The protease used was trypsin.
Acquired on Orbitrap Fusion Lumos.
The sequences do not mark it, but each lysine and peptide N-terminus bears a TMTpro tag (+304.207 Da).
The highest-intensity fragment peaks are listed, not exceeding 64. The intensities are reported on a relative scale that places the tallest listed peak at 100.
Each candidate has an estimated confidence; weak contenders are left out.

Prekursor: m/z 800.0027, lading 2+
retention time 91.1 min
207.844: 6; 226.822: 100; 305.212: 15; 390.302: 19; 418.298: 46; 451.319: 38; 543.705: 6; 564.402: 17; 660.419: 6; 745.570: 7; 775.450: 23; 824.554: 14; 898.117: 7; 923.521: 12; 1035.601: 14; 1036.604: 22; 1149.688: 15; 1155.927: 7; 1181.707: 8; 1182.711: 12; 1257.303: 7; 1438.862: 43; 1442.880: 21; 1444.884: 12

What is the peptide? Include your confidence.
- IIEDFLLK, very strong

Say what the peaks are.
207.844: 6 n/a; 226.822: 100 n/a; 305.212: 15 tag ion; 390.302: 19 a1; 418.298: 46 b1; 451.319: 38 y1; 543.705: 6 n/a; 564.402: 17 y2; 660.419: 6 b3; 745.570: 7 n/a; 775.450: 23 b4; 824.554: 14 y4; 898.117: 7 n/a; 923.521: 12 n/a; 1035.601: 14 b6; 1036.604: 22 n/a; 1149.688: 15 n/a; 1155.927: 7 n/a; 1181.707: 8 y7; 1182.711: 12 y7 iso1; 1257.303: 7 n/a; 1438.862: 43 n/a; 1442.880: 21 n/a; 1444.884: 12 n/a

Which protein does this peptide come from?
Acriflavin resistance protein (acrF, Q6MPG6), residues 583 to 590.

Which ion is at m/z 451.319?
The m/z 451.319 peak is y1, meaning the last residue (K), charge 1+.

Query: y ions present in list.
y1, y2, y4 and y7.